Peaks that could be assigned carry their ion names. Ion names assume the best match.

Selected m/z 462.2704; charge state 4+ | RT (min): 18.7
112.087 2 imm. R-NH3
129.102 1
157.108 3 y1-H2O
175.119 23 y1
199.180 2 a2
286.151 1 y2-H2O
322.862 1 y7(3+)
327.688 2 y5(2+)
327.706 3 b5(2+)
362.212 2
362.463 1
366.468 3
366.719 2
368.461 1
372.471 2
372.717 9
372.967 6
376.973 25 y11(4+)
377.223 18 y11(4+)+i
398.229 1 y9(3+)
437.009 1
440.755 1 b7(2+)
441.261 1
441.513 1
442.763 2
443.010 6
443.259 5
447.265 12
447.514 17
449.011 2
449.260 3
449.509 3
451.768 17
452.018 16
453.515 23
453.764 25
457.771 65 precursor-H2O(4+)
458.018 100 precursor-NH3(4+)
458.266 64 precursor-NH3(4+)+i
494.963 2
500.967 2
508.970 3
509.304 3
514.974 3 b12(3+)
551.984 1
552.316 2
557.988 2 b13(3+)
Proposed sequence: IIDRRPERRPPRER
ID confidence: probable
Molecular formula: C77H136N32O21 | Matched intensity: 64% | Bond coverage: 6 of 13 | Source protein: SERPINE1 mRNA-binding protein 1 (SERBP1, Q8NC51)

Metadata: Sample: Homo sapiens. The sample: strain: K562; material: cytoplasmic fraction; extract: total protein; method: nanoLC-MS/MS Q Exactive Plus, data-dependent; fraction: unfractionated. Proteolysis was carried out with trypsin. Fragmentation was done with HCD.